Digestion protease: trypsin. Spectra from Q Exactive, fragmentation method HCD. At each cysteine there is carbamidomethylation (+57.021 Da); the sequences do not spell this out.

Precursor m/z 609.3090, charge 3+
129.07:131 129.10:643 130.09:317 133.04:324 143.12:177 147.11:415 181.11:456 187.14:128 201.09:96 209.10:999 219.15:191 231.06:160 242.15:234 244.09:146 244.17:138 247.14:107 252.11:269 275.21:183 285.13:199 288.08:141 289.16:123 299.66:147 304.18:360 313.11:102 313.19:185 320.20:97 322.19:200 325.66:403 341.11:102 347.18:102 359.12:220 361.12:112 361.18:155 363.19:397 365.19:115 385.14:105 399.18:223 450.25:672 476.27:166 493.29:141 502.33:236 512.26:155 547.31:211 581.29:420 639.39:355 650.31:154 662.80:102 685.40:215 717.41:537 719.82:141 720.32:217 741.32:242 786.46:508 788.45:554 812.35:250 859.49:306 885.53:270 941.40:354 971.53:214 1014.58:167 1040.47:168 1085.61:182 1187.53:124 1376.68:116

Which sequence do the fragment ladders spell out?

The precursor, m/z 609.3090 with charge state 3+, has neutral mass 1824.905 Da.

y series, read from the C-terminus, starting from water plus a proton (19.018):
y1 147.11: +128.09 = K
y2 275.21: +128.10 = K
y4 502.33: +227.12 = a gap, perhaps A + R, or L/I + N, or Q + V
y5 639.39: +137.06 = H
y6 786.46: +147.07 = F
y7 885.53: +99.07 = V
y8 1014.58: +129.05 = E
y9 1085.61: +71.03 = A
y11 1376.68: +291.07 = a gap, perhaps C(+57.02) + M
MH+ minus the last y ion: 449.23 = unidentified residues

b ladder from the N-terminus, baseline proton = 1.007:
b2 209.10: +208.09 = a gap, perhaps A + H
b3 322.19: +113.09 = L/I
b4 450.25: +128.06 = Q
b5 581.29: +131.04 = M
b6 741.32: +160.03 = C(+57.02)
b7 812.35: +71.03 = A
b8 941.40: +129.05 = E
b9 1040.47: +99.07 = V
b10 1187.53: +147.06 = F

Together the steps give [208.09]LQMCAEVFH[227.12]KK, with each open stretch written as its mass. L stands for leucine or isoleucine, which have the same mass.

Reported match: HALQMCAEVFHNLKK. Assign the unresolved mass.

HA accounts for the 208.09 gap (calc. 208.096).
NL accounts for the 227.12 gap (calc. 227.127).
Its calculated mass is 1824.913 Da, and the precursor gives 1824.905.

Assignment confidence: confident
Matched peaks: 147.11 (y1) | 275.21 (y2) | 502.33 (y4) | 639.39 (y5) | 320.20 (y5^2) | 786.46 (y6) | 885.53 (y7) | 1014.58 (y8) | 1085.61 (y9) | 1376.68 (y11) | 209.10 (b2) | 322.19 (b3) | 450.25 (b4) | 581.29 (b5) | 741.32 (b6) | 812.35 (b7) | 941.40 (b8) | 1040.47 (b9) | 1187.53 (b10) | 662.80 (b11^2) | 719.82 (b12^2) | 129.10 (y1-H2O) | 130.09 (y1-NH3) | 304.18 (b3-H2O) | 181.11 (a2) | 201.09 (int AE) | 219.15 (int VF-CO) | 242.15 (int LQ) | 247.14 (int VF) | 252.11 (int HN) | 285.13 (int FH) | 313.19 (int ALQ) | 361.12 (int CAE) | 365.19 (int HNL) | 399.18 (int FHN) | 493.29 (int HNLK) | 512.26 (int FHNL) | 133.04 (Imm-C(cam)) | 720.32 (b12^2 13C)
Probable second peptide in the scan: AGDDAAGLAISEK, 2+, precursor 609.30. Ions: 129.07 (b2) | 244.09 (b3) | 359.12 (b4) | 363.19 (y3) | 476.27 (y4) | 547.31 (y5) | 717.41 (y7) | 788.45 (y8) | 859.49 (y9)